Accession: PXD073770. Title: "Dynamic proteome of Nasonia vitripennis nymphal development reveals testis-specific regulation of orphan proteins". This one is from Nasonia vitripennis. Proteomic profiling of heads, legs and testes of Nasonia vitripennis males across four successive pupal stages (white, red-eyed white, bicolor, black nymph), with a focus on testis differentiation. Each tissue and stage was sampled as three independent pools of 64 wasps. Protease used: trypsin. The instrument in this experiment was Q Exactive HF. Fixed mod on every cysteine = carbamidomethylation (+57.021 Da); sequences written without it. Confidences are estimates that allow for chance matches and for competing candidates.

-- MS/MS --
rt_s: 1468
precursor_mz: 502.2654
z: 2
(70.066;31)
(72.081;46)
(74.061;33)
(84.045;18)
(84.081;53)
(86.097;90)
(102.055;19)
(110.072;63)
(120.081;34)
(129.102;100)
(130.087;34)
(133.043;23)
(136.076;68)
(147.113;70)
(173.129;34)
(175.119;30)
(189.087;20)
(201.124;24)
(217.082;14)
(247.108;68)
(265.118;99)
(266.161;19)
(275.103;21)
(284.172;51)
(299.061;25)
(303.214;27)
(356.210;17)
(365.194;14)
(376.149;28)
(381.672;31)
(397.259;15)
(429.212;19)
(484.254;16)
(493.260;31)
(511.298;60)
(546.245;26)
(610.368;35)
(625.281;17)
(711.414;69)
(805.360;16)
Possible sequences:
* EYTVNLHK	99%
Mass error: +2.8 ppm
Explained intensity: 75%
Bond coverage: 6 of 7
Source protein: Large ribosomal subunit protein eL31 (100117921, A0A7M7H4W1)
Position in protein: 21-28
Peak identities: 72.081 [imm(V)]; 74.061 [imm(T)]; 84.045 [imm(E-18)]; 84.081 [imm(K-17)]; 86.097 [imm(L/I)]; 102.055 [a1]; 110.072 [imm(H)]; 129.102 [y1-18]; 130.087 [y1-17]; 136.076 [imm(Y)]; 147.113 [y1]; 173.129 [TV-28 internal]; 201.124 [TV internal]; 265.118 [a2]; 266.161 [y2-18]; 275.103 [b2-18]; 284.172 [y2]; 356.210 [y6^2]; 365.194 [NLH internal]; 376.149 [b3-18]; 397.259 [y3]; 429.212 [b7^2]; 493.260 [prec-18^2]; 511.298 [y4]; 610.368 [y5]; 711.414 [y6]